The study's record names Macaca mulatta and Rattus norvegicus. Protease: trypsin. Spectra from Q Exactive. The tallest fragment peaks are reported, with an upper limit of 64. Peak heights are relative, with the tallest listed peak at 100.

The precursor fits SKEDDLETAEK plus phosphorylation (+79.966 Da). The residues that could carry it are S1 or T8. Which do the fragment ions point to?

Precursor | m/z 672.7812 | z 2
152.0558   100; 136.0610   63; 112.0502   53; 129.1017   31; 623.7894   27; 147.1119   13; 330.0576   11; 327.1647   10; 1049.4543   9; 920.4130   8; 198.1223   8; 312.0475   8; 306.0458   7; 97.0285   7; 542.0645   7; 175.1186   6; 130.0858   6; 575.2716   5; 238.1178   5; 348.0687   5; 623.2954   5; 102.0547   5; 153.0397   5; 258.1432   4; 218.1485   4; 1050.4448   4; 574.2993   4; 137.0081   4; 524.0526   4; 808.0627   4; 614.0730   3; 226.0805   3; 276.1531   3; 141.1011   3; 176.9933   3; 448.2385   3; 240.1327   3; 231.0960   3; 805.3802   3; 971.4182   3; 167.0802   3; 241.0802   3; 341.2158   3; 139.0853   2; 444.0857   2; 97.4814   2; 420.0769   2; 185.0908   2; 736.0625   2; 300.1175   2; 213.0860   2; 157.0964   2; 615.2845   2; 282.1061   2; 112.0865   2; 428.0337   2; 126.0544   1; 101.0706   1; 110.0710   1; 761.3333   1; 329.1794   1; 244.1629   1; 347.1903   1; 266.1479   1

The fragment evidence, y4 at 448.2385, y8 at 920.4130 and y9 at 1049.4543, agrees with S1 but not with T8. Modification site S1, peptide S[Phospho]KEDDLETAEK.

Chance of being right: 99%
Peaks accounted for:
- y1-H2O, 129.10
- parent-H3PO4²⁺, 623.79
- y1, 147.11
- b3-H3PO4, 327.16
- y9, 1049.45
- y8, 920.41
- b2-H3PO4, 198.12
- y1-NH3, 130.09
- Imm-E, 102.05
- y2-H2O, 258.14
- y2, 276.15
- y4, 448.24
- y7, 805.38
- b9-H3PO4, 971.42
- y3-H2O, 329.18
- y3, 347.19